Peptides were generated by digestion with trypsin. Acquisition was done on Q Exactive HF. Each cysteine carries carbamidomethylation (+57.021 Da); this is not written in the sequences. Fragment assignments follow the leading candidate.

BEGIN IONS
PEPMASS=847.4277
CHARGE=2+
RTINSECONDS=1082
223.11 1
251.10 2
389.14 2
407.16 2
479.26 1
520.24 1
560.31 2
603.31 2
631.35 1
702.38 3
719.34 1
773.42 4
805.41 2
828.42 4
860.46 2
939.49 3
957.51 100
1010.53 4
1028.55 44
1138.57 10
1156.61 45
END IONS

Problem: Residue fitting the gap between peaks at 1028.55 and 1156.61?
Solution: Observed 128.06, residue mass 128.06, matched to glutamine (Q).

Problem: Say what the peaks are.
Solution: 223.11 [a2], 251.10 [b2], 407.16 [b4-H2O], 479.26 [y11²⁺], 520.24 [b5-H2O], 560.31 [y6], 631.35 [y7], 702.38 [y8], 719.34 [b7-H2O], 773.42 [y9], 860.46 [y10], 939.49 [y11-H2O], 957.51 [y11], 1010.53 [y12-H2O], 1028.55 [y12], 1156.61 [y13]

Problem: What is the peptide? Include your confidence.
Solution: SYSSIQAPSAAATAAAAR (secure)

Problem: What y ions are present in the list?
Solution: y6, y7, y8, y9, y10, y11, y12 and y13.

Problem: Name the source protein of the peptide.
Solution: 3-hydroxyisobutyryl-CoA hydrolase (PPAR00522_LOCUS14719, A0A7S0YNW8, Polytomella parva), residues 402 to 419.

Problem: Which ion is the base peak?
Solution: Assignment for m/z 957.51: y11, i.e. the last 11 residues (PSAAATAAAAR), charge 1+.

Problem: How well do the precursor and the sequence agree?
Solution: -1.3 ppm, based on a calculated m/z of 847.4288.